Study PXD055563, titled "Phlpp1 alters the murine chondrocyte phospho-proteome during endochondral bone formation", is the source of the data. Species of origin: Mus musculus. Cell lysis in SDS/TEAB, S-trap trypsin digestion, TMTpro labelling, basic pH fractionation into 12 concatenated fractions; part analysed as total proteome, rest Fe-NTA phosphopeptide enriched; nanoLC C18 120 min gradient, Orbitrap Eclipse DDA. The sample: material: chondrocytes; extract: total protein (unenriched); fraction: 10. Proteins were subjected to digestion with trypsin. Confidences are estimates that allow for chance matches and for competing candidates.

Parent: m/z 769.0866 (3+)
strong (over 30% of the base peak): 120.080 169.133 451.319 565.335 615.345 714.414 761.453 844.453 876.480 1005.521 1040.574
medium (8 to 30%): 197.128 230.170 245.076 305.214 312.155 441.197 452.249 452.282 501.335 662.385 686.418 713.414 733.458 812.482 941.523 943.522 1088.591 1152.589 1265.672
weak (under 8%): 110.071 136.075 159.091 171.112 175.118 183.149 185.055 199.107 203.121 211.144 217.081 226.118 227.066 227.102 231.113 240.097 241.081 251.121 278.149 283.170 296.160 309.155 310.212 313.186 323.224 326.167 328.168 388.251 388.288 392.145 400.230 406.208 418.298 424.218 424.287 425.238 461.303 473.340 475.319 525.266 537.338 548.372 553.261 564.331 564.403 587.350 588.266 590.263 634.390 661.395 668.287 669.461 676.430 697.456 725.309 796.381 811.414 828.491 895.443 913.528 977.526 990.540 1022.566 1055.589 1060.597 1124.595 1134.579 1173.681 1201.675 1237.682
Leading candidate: [+304.2071]-M[+15.9949]LPVDEFLPVMFDK[+304.2071] (confidence 99%)
Modified residues: a TMTpro tag on the N-terminus, oxidation on M1 and a TMTpro tag on K14 | Molecular formula: C95[13C]14H171N17[15N]4O28S2 | Calculated mass: 2304.2395 Da | Bond coverage: 12 of 13 | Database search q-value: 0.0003 | Residues whose order the peaks leave open: F12-D13
Assigned peaks: immonium F = 120.080, int. PV-CO = 169.133, int. LP-CO = 183.149, int. PV = 197.128, int. LP = 211.144, int. DE-CO = 217.081, int. DE-H2O = 227.066, int. DE = 245.076, cleaved tag = 305.214, int. LPV = 310.212, int. PVD = 312.155, int. PVM = 328.168, int. DEF = 392.145, int. LPVD = 425.238, int. PVDE = 441.197, y1 = 451.319, b1 = 452.249, b2-CH4SO = 501.335, a2 = 537.338, b2 = 565.335, int. PVDEF = 588.266, int. PVMFD = 590.263, a3 = 634.390, b3 = 662.385, b4-CH4SO = 697.456, y3 = 713.414, a4 = 733.458, b4 = 761.453, b5-CH4SO = 812.482, y4 = 844.453, b5 = 876.480, b6-CH4SO = 941.523, y5 = 943.522, a6 = 977.526, b6 = 1005.521, y6-H2O = 1022.566, y6 = 1040.574, b7-CH4SO = 1088.591, a7 = 1124.595, b7-H2O = 1134.579, b7 = 1152.589, b8-CH4SO = 1201.675, a8 = 1237.682, b8 = 1265.672